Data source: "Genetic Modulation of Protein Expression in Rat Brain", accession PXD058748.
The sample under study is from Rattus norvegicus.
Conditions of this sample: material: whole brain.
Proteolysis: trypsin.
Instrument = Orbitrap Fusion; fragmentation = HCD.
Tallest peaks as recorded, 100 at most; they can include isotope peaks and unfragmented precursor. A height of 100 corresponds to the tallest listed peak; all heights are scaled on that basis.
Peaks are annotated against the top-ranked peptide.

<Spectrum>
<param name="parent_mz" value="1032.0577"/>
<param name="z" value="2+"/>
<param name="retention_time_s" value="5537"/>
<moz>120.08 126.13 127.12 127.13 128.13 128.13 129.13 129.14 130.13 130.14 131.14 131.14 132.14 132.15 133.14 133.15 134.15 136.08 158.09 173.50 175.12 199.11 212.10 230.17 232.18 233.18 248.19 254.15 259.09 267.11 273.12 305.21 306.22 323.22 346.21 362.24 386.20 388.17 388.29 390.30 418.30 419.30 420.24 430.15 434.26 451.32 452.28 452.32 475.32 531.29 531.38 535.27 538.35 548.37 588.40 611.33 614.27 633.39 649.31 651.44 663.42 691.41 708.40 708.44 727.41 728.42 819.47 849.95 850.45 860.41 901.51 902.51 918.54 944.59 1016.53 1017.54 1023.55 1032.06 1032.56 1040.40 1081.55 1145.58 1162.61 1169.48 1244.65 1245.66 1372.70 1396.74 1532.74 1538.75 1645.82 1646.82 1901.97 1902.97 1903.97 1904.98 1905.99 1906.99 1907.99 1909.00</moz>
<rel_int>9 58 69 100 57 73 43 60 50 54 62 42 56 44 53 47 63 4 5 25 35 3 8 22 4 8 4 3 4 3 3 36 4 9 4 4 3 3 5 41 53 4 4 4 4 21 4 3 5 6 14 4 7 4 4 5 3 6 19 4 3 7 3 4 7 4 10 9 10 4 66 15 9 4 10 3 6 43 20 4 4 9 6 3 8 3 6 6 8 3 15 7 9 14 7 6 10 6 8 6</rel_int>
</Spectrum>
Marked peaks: 175.12 y1 +R, 531.29 y4 +QLD, 901.51 y8, 1016.53 y9 +D, 1145.58 y10 +E, 1244.65 y11 +V, 1372.70 y12 +Q, 1532.74 y13 +C(cam), 1645.82 y14 +L, 418.30 b1 +(tmtpro)-I, 531.38 b2 +L, 691.41 b3 +C(cam), 819.47 b4 +Q, 918.54 b5 +V, 1162.61 b7 +ED, 158.09 y1-NH3, 273.12 y2-NH3, 386.20 y3-NH3, 390.30 a1, 663.42 a3, 1023.55 precursor-NH3++, 1032.06 precursor++, 388.17 internal-C(cam)QV, 305.21 intact tag, 126.13 reporter, 127.12 reporter, 127.13 reporter, 128.13 reporter, 128.13 reporter, 129.13 reporter, 129.14 reporter, 130.13 reporter, 130.14 reporter, 131.14 reporter, 131.14 reporter, 132.14 reporter, 132.15 reporter, 133.14 reporter, 133.15 reporter, 134.15 reporter, 306.22 intact tag isotope, 419.30 b1 isotope, 902.51 y8 isotope, 1017.54 y9 isotope, 1032.56 precursor++ isotope, 1245.66 y11 isotope, 1646.82 y14 isotope
Sequence: (tmtpro)-ILC(cam)QVEDGTIVQLDR (99%)
Chemical formula: C82[13C]7H152N22[15N]2O29S
Calculated monoisotopic mass: 2062.1053 Da
Error: -2.2 ppm
Bond coverage: 9 of 14
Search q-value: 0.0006
Neutral mass: 2062.101 Da